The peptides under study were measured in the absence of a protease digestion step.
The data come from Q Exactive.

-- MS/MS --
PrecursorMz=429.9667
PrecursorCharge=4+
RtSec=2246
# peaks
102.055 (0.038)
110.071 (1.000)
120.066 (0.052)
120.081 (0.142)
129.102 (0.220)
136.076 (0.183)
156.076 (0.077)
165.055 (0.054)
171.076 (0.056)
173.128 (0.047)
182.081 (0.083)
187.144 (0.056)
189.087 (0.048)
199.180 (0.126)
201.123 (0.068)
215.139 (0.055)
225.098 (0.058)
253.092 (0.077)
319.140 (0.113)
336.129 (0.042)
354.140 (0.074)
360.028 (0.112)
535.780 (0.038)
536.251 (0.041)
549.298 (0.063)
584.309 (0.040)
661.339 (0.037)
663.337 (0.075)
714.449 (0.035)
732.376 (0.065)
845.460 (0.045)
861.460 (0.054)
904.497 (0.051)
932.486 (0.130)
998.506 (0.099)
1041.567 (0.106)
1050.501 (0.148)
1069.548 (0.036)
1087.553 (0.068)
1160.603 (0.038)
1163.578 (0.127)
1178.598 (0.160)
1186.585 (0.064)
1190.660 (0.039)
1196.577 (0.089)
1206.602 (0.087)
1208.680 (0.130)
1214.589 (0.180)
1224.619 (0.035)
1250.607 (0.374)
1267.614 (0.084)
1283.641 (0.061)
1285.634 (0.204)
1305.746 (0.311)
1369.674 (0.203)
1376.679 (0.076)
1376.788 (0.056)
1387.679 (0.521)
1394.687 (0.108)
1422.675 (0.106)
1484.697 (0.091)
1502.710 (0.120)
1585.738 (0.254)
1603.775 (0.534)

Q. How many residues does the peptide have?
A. It contains 15 residues.

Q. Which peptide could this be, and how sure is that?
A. ITDHSITARGFQAHY (prob. 0.99)

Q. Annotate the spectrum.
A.
110.071,imm H
1603.775,y(14)
1387.679,y(12)
1250.607,y(11)
1585.738,y(14)-H2O
1369.674,y(12)-H2O
136.076,imm Y
1050.501,y(9)
120.081,imm F
1163.578,y(10)
1502.710,y(13)
319.140,y(2)
1484.697,y(13)-H2O
182.081,y(1)
253.092,int DH
354.140,int TDH
201.123,int SI
225.098,int HS
187.144,a(2)
215.139,b(2)
173.128,int SI-CO
336.129,int TDH-H2O
536.251,b(5)-H2O

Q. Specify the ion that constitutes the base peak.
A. What appears at m/z 110.071 is imm H, namely the immonium ion of histidine.

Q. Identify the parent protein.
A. Scavenger receptor cysteine-rich domain-containing protein DMBT1 (Dmbt1, Q60997), residues 1725 to 1739.